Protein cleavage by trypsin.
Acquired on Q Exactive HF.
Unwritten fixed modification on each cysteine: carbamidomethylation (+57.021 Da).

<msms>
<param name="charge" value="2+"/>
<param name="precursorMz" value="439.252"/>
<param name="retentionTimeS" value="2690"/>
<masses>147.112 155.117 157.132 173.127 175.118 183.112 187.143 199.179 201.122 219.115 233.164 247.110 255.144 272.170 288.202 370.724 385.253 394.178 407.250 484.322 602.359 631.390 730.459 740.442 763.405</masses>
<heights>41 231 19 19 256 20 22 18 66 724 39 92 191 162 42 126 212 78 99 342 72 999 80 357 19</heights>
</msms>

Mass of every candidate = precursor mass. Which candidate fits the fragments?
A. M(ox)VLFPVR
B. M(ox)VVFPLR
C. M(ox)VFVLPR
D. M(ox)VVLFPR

C. The counts of b and y ions that match are 4 for A, 6 for B, 8 for C and 5 for D.

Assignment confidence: 0.99
Assignments:
175.118 → y1+
183.112 → b2-CH4SO+
219.115 → a2+
247.110 → b2+
255.144 → y2-NH3+
272.170 → y2+
385.253 → y3+
394.178 → b3+
407.250 → prec-CH4SO++
484.322 → y4+
631.390 → y5+
730.459 → y6+